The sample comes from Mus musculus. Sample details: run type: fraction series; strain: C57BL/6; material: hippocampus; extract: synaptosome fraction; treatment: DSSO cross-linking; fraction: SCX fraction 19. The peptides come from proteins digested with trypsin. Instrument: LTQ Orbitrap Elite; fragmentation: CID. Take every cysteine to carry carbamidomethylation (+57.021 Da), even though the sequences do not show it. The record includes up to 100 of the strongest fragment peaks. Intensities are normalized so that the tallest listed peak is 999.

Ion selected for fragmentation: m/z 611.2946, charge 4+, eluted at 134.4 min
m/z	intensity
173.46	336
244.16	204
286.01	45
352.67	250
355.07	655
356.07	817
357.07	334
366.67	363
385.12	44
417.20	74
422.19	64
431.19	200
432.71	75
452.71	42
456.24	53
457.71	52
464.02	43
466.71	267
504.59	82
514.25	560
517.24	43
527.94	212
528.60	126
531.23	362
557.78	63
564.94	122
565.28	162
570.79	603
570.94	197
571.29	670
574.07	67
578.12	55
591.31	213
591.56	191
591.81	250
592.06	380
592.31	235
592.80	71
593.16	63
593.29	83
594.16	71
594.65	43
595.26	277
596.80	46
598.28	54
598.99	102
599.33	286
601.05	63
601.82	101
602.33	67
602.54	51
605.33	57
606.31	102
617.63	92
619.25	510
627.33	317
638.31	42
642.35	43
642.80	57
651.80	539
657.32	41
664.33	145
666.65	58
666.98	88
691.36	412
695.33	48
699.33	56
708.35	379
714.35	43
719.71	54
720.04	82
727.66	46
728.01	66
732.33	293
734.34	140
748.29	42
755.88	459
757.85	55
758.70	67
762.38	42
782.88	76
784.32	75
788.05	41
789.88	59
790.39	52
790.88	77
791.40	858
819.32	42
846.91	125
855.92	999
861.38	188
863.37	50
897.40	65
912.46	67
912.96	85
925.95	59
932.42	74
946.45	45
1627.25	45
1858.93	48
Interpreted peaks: 244.16 y2, 366.67 b6++, 422.19 b7-H2O++, 431.19 b7++, 432.71 y7++, 457.71 b8-H2O++, 466.71 b8++, 514.25 y8++, 527.94 y13+++, 531.23 b9++, 570.79 y9++, 570.94 y14+++, 571.29 y9++ isotope, 593.29 y5, 595.26 b10++, 619.25 b5, 627.33 y10++, 642.80 b11-H2O++, 651.80 b11++, 691.36 y11++, 695.33 b17+++, 699.33 b12-H2O++, 708.35 b12++, 732.33 b6, 755.88 y12++, 782.88 y13-NH3++, 789.88 b13++, 791.40 y13++, 846.91 y14-H2O++, 855.92 y14++, 861.38 b7, 912.46 y15++, 912.96 y15++ isotope, 932.42 b8
Matches:
#1 SREDMIEAEQIIYDRFSDPK: near certain, 99%
Chemical formula: C105H164N28O37S | Matched intensity: 56% | Bond coverage: 12 of 19 | Source protein: Proteasome activator complex subunit 4 (Psme4, Q5SSW2) | Location: 1298-1317 | Protein's organism: Mus musculus | Residues the ladder does not order: S1-M5, D14-R15, F16-S17, P19-K20